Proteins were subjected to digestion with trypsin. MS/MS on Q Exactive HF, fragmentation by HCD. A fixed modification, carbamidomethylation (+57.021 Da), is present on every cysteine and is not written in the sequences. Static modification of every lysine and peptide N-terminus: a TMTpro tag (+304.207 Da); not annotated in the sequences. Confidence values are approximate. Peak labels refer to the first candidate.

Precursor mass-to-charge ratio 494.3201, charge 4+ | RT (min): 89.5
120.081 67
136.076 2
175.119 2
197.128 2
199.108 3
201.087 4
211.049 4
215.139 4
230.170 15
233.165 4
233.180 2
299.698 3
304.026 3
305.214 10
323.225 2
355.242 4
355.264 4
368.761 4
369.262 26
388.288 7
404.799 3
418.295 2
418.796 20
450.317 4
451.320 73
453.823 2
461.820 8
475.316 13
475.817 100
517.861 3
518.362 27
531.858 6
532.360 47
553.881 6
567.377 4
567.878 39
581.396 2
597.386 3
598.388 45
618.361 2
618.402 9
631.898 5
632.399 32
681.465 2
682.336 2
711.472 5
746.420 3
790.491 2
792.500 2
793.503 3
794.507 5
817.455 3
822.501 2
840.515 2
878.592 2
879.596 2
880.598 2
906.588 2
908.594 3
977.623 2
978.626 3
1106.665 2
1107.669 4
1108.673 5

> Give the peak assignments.
451.32 y1 +K, 598.39 y2 +F, 299.70 y2^2, 711.47 y3 +L, 840.52 y4 +E, 369.26 b1^2 +K, 418.80 b2^2 +V, 475.82 b3^2 +N, 532.36 b4^2 +L, 567.88 b5^2 +A, 632.40 b6^2 +E, 822.50 y4-18, 201.09 internal AE, 120.08 imm. F, 305.21 cleaved tag

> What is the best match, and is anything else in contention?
{"KVNLAELFK": "99%"}

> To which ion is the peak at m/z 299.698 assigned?
The signal at m/z 299.698 corresponds to y2^2, namely the last 2 residues (FK), charge 2+.

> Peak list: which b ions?
b1, b2, b3, b4, b5 and b6.

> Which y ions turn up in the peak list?
y1, y2, y3 and y4.